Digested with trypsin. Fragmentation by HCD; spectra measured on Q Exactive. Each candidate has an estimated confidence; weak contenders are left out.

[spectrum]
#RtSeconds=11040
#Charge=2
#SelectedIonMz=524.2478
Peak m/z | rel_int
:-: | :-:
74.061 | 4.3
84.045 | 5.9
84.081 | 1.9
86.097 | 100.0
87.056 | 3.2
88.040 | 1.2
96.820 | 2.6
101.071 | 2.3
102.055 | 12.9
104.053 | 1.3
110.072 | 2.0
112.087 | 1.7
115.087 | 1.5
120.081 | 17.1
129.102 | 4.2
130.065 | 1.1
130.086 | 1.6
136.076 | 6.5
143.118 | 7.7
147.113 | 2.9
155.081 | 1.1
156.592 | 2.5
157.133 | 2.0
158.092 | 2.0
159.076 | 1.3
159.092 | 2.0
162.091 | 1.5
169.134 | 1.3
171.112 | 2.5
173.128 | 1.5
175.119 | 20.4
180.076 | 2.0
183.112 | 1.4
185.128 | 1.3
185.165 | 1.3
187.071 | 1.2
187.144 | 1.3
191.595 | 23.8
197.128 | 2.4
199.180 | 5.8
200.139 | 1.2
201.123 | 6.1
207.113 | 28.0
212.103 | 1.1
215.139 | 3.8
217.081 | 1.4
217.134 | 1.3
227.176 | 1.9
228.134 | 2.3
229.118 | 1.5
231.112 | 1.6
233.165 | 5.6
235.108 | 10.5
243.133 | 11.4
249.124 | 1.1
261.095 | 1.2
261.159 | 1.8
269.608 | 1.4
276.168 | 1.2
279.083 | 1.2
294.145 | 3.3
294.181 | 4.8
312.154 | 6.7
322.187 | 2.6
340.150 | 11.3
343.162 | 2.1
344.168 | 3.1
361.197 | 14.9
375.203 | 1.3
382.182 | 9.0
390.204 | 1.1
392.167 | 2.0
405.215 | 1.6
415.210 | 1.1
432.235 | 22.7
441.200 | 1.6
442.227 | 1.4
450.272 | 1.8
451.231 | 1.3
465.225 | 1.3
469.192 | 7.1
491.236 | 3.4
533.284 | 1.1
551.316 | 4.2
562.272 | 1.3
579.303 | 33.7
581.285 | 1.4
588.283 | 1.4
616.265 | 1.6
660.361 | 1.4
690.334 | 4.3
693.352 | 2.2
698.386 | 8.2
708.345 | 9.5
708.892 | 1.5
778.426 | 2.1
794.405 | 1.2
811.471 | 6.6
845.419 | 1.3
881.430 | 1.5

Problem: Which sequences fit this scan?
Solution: [Gln->pyro-Glu]-QDLEFAWR
P(correct): 99%

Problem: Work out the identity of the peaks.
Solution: 84.045: a1 | 86.097: imm. L/I | 88.040: imm. D | 101.071: imm. Q | 102.055: imm. E | 112.087: imm. R-NH3 | 120.081: imm. F | 158.092: y1-NH3 | 159.092: imm. W | 175.119: y1 | 201.123: internal DL-CO | 215.139: internal LE-CO | 229.118: internal DL | 243.133: internal LE | 312.154: a3 | 340.150: b3 | 344.168: y2-NH3 | 361.197: y2 | 390.204: internal LEF | 415.210: y3-NH3 | 432.235: y3 | 441.200: a4 | 469.192: b4 | 562.272: y4-NH3 | 579.303: y4 | 616.265: b5 | 690.334: y5-H2O | 708.345: y5
Probably mixed in: SFIFTGVFK, charge 2, m/z 523.29; its peaks: 147.113: y1 | 235.108: b2 | 294.181: y2 | 450.272: y4 | 551.316: y5 | 698.386: y6 | 811.471: y7